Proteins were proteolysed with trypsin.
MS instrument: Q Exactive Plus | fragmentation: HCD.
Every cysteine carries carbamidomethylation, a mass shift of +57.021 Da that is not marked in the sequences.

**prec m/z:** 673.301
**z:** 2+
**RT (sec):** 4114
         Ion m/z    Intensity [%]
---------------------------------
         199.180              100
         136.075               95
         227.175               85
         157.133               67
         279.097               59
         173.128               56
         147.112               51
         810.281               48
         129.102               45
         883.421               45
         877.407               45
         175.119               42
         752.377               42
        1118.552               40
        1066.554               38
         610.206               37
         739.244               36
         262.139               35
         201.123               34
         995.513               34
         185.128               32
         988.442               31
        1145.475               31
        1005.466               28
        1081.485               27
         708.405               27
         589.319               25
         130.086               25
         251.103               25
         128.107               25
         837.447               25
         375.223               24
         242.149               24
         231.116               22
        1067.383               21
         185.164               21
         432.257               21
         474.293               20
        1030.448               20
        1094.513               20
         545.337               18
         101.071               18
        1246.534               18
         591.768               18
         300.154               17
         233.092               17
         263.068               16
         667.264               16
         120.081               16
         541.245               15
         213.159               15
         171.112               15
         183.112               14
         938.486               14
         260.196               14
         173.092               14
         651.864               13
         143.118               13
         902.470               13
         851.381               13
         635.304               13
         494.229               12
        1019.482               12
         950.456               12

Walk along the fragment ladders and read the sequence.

The precursor ion (m/z 673.301, charge 2+) has a neutral mass of 1344.587 Da.

y fragments, read from the C-terminus, starting with one water and one proton (19.018):
y1 147.112: +128.094 = K
y2 262.139: +115.027 = D
y3 375.223: +113.084 = L/I
y4 474.293: +99.070 = V
y5 589.319: +115.026 = D
y6 752.377: +163.058 = Y
y7 883.421: +131.044 = M
y8 1030.448: +147.027 = M(+15.99)
y9 1145.475: +115.027 = D
y10 1246.534: +101.059 = T
Delta mass, final y ion to intact peptide (MH+): 99.06 = V

Answer: the peptide is VTDM(+15.99)MYDVLDK, with calculated mass 1344.594 Da. These steps cannot tell L from I.

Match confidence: very likely
Peak assignments: y1-H2O 129.102 | y1-NH3 130.086 | imm. Y 136.075 | y1 147.112 | a2 173.128 | b2-H2O 183.112 | b2 201.123 | y2 262.139 | y3 375.223 | y4 474.293 | y5 589.319 | y6 752.377 | y7 883.421 | y8 1030.448 | y9-CH4SO 1081.485 | y9 1145.475 | y10 1246.534